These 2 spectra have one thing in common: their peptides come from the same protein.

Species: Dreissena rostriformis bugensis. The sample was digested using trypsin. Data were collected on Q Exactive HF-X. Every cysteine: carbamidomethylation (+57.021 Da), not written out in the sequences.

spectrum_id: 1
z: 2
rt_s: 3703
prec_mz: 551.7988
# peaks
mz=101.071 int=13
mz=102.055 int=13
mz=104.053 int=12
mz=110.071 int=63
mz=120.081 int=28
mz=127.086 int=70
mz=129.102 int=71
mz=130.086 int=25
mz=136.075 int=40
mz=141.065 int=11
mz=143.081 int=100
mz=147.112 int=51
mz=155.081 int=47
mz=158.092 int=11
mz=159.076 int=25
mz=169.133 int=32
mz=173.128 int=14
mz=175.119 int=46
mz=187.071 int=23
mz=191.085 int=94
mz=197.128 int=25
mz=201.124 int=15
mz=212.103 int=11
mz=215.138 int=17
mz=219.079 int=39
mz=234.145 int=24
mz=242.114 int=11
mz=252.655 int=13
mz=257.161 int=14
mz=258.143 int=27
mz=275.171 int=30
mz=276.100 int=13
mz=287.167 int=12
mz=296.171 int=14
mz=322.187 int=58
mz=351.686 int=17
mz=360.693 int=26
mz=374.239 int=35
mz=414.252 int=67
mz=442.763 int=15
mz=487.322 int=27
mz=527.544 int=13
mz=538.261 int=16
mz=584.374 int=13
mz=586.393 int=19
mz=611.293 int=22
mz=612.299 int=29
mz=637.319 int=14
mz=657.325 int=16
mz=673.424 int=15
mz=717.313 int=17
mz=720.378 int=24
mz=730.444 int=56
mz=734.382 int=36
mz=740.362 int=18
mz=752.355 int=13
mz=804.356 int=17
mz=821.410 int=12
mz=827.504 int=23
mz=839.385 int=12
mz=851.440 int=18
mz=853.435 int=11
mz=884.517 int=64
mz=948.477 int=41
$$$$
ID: SMGPGSVIVQK
Match confidence: 0.99
Ion assignments: Imm-Q at 101.071, Imm-M at 104.053, y1-H2O at 129.102, y1-NH3 at 130.086, y1 at 147.112, a2 at 191.085, internal GPG at 212.103, b2 at 219.079, internal PGS at 242.114, y2-H2O at 257.161, y2-NH3 at 258.143, y2 at 275.171, b3 at 276.100, y3 at 374.239, y8^2 at 414.252, y9^2 at 442.763, y4 at 487.322, y5 at 586.393, y6 at 673.424, y7 at 730.444, y8 at 827.504, y9 at 884.517

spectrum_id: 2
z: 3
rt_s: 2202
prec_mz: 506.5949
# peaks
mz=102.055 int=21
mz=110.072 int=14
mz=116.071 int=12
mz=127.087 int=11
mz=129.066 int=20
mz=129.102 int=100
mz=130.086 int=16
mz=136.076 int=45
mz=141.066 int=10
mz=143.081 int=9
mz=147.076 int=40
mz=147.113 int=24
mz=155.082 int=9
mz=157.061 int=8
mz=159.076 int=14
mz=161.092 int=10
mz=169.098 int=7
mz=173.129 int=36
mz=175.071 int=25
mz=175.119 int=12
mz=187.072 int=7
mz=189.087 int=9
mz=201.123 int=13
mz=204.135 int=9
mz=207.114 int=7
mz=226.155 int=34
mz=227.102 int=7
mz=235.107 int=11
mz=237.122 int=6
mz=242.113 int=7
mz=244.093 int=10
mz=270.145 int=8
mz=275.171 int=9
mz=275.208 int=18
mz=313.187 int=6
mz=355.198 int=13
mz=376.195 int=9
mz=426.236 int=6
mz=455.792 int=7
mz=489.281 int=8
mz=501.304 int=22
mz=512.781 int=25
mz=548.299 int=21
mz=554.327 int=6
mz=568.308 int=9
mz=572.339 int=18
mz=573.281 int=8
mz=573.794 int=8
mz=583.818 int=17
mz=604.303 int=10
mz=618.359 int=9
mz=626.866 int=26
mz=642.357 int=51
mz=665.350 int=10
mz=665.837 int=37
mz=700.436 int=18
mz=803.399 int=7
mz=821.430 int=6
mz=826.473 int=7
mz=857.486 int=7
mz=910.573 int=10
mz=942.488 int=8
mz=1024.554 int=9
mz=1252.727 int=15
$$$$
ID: STYAAPNRPVGEAGK
Match confidence: 0.99
Ion assignments: Imm-E at 102.055, y1-H2O at 129.102, y1-NH3 at 130.086, Imm-Y at 136.076, y1 at 147.113, a2 at 161.092, b2 at 189.087, y2 at 204.135, y3 at 275.171, y10^2 at 512.781, y11^2 at 548.299, y12^2 at 583.818, y13^2 at 665.350, y10 at 1024.554

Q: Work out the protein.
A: IF rod domain-containing protein (DPMN_148572, A0A9D4FB47, Dreissena polymorpha).

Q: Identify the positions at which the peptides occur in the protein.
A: SMGPGSVIVQK (15-25), STYAAPNRPVGEAGK (51-65).

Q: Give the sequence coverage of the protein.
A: Covered: 26 of 169 residues = 15%.